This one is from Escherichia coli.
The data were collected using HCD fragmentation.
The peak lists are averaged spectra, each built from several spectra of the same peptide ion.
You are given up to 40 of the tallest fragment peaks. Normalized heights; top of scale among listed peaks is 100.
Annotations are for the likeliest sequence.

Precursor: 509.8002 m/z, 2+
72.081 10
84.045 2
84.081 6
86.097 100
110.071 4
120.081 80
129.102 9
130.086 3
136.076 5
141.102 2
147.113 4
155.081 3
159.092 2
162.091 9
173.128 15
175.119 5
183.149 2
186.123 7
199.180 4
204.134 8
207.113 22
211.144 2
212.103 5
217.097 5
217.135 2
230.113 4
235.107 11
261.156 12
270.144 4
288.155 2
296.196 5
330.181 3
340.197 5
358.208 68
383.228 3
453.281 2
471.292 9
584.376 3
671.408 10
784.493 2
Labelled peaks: 147.11 y1 +K, 204.13 y2 +G, 261.16 y3 +G, 358.21 y4 +P, 471.29 y5 +L, 584.38 y6 +I, 671.41 y7 +S, 784.49 y8 +I, 235.11 b2 +FS, 129.10 y1-18, 130.09 y1-17, 186.12 y2-18, 340.20 y4-18, 217.10 b2-18, 330.18 b3-18, 207.11 a2, 155.08 internal-PG, 183.15 internal-LP-28, 211.14 internal-LP, 212.10 internal-PGG, 270.14 internal-SIS-18, 288.16 internal-SIS, 84.08 imm(K-17), 86.10 imm(L/I), 120.08 imm(F)
Best hit: FSISILPGGK (prob. 0.99)
Modified residues: none
Calculated mass: 1017.5859 Da
Bond coverage: 8 of 9
Stretches of unproven order: F1-S2